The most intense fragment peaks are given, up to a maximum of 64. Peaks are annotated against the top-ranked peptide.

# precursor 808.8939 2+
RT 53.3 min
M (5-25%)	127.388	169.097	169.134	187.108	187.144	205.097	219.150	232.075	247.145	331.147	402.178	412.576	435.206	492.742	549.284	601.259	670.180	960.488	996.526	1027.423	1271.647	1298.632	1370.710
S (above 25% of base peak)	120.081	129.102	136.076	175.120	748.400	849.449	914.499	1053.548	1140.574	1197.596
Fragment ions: 120.08 -> imm F | 1053.55 -> y9 | 849.45 -> y7 | 1197.60 -> y11 | 175.12 -> y1 | 748.40 -> y6 | 1140.57 -> y10 | 435.21 -> y3 | 205.10 -> b2 | 996.53 -> y8 | 1298.63 -> y12 | 402.18 -> b5-H2O
Proposed sequence: FGGGTGSGFTSLLMER, 0.99
Chemical formula: C70H109N19O23S
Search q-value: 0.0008
Observed mass: 1615.773 Da
Specificity: one end was not made by the enzyme

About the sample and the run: Proteomic comparison of mechanical injury-induced cysts and early stolons of the immortal jellyfish Turritopsis sp., focusing on extracellular signal sensing and translation initiation. Three biological replicates of each stage were analysed label-free. Proteins were digested with trypsin. Run on LTQ Orbitrap, fragmented with HCD.